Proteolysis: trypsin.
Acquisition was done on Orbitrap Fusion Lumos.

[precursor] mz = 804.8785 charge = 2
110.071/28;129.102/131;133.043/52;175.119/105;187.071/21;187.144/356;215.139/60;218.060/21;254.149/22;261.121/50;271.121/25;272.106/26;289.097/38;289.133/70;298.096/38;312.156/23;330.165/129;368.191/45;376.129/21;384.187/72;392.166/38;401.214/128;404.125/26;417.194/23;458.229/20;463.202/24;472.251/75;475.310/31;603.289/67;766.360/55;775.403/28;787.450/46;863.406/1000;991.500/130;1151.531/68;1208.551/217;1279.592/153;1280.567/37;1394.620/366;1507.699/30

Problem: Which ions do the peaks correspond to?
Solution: 175.12 = y1 +R | 401.21 = y3 +PE | 472.25 = y4 +A | 603.29 = y5 +M | 766.36 = y6 +Y | 863.41 = y7 +P | 991.50 = y8 +K | 1151.53 = y9 +C[Carbamidomethyl] | 1279.59 = y11 +AG | 1394.62 = y12 +D | 1507.70 = y13 +I | 215.14 = b2 +TI | 330.17 = b3 +D | 458.23 = b5 +AG | 1208.55 = b11 | 384.19 = y3-NH3 | 312.16 = b3-H2O | 187.14 = a2 | 187.07 = internal-DA | 218.06 = internal-GC[Carbamidomethyl] | 261.12 = internal-PY | 289.10 = internal-AGC[Carbamidomethyl] | 289.13 = internal-C[Carbamidomethyl]K | 392.17 = internal-PYM | 404.13 = internal-DAGC[Carbamidomethyl] | 463.20 = internal-PYMA | 133.04 = C(cam) immonium

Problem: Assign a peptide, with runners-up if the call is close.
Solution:
1. TIDAGC[Carbamidomethyl]KPYMAPER, 99%

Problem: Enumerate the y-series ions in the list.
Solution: y1, y3, y4, y5, y6, y7, y8, y9, y11, y12 and y13.